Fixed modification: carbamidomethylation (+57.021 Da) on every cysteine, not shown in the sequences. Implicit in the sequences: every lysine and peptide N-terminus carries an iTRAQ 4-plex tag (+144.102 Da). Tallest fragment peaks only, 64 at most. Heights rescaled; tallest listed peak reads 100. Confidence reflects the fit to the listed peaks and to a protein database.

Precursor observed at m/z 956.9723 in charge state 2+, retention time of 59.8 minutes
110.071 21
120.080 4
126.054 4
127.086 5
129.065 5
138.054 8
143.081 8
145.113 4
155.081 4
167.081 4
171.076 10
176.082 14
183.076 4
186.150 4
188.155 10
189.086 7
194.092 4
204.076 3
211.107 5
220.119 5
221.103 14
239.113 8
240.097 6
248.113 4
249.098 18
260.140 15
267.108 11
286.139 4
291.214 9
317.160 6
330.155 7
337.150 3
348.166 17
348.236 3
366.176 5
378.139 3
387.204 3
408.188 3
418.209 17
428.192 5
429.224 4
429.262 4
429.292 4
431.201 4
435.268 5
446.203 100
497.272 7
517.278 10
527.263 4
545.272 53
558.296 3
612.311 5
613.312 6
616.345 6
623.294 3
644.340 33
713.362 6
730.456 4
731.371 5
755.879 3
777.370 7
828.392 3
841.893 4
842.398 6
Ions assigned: 497.272 -> y4; 527.263 -> y9++; 260.140 -> b1 +D; 317.160 -> b2 +G; 446.203 -> b3 +E; 545.272 -> b4 +V; 644.340 -> b5 +V; 731.371 -> b6 +S; 777.370 -> b13++; 841.893 -> b14++ +E; 428.192 -> b3-H2O; 713.362 -> b6-H2O; 842.398 -> b7-H2O; 418.209 -> a3; 517.278 -> a4; 616.345 -> a5; 239.113 -> internal-HE-CO; 249.098 -> internal-HE-H2O; 267.108 -> internal-HE; 286.139 -> internal-GEV; 348.166 -> internal-HEV-H2O; 366.176 -> internal-HEV; 110.071 -> imm(H)
Plausible peptides: {"DGEVVSEATQQQHEVL": "99%"}
Modifications: only the fixed ones | Mass error: +0.2 ppm | Share of listed intensity explained: 63% | Organism: Homo sapiens

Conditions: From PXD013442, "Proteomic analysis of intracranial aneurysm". The specimen is from Homo sapiens. Sample details: material: brain vessel tissue; groups in itraq mix: control and three intracranial aneurysm subgroups (pooled). Proteins were subjected to digestion with trypsin. Acquisition: HCD on LTQ Orbitrap.